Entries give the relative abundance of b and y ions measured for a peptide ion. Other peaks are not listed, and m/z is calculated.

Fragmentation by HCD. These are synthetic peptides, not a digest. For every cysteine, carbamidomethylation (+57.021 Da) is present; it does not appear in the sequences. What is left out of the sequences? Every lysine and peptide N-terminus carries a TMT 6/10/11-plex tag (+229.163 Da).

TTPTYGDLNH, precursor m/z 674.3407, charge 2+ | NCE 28
156.077 999 y1
270.120 390 y2
331.218 90 b1
383.204 170 y3
432.266 240 b2
498.231 30 y4
555.252 60 y5
630.366 190 b4
718.315 30 y6
793.429 130 b5
850.451 60 b6
916.416 60 y8
965.478 599 b7
1017.464 20 y9
1078.562 260 b8
1192.605 519 b9

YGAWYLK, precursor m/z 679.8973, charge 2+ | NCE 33
376.276 999 y1
393.234 639 b1
450.255 370 b2
489.360 589 y2
521.292 639 b3
652.423 559 y3
707.371 549 b4
838.502 380 y4
870.435 350 b5
909.540 120 y5
966.561 440 y6
983.519 200 b6

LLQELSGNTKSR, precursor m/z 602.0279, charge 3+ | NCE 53
175.119 360 y1
262.151 100 y2
310.208 30 y3^2
343.254 999 b1
446.264 20 y6^2
456.338 559 b2
546.322 20 y8^2
584.397 310 b3
713.440 170 b4
826.524 20 b5
891.521 20 y6
913.556 10 b6
978.553 40 y7
1091.637 20 y8
1220.680 10 y9

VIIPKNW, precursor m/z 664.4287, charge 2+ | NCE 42
319.140 20 y2
329.239 779 b1
442.323 999 b2
505.362 60 b5^2
555.407 559 b3
562.384 50 b6^2
676.398 120 y3
773.451 969 y4
886.535 140 y5
999.619 80 y6

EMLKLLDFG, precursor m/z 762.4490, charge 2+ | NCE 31
359.213 50 b1
480.801 80 b4^2
490.253 30 b2
537.343 130 b5^2
593.885 200 b6^2
603.337 30 b3
651.399 999 b7^2
724.933 110 b8^2
921.561 20 y6
960.595 10 b4
1034.645 20 y7
1165.685 30 y8

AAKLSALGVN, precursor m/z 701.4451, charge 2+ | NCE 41
133.061 160 y1
232.129 30 y2
301.207 140 b1
372.244 120 b2
465.313 859 b5^2
500.831 999 b6^2
557.373 589 b7^2
585.884 969 b8^2
635.418 90 b9^2
729.502 120 b3
842.586 90 b4
929.618 130 b5
1000.656 90 b6
1101.683 20 y9
1113.740 50 b7
1170.761 60 b8

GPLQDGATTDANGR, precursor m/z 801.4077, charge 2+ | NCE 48
175.119 310 y1
232.140 150 y2
287.192 509 b1
346.183 70 y3
384.244 120 b2
417.220 999 y4
497.328 270 b3
532.247 70 y5
625.387 130 b4
633.295 50 y6
734.343 20 y7
740.414 230 b5
797.435 150 b6
805.380 20 y8
862.401 250 y9
868.473 80 b7
977.428 20 y10

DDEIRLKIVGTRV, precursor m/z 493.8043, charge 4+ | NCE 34
345.197 71 b1
429.730 48 b5^2
432.257 95 y4
460.224 262 b2
461.984 999 y10^3
481.297 24 b8^3
501.337 71 y7^2
504.998 238 y11^3
514.320 24 b9^3
531.325 48 y5
533.327 24 b10^3
543.340 71 y12^3
557.879 71 y8^2
567.010 48 b11^3
589.267 285 b3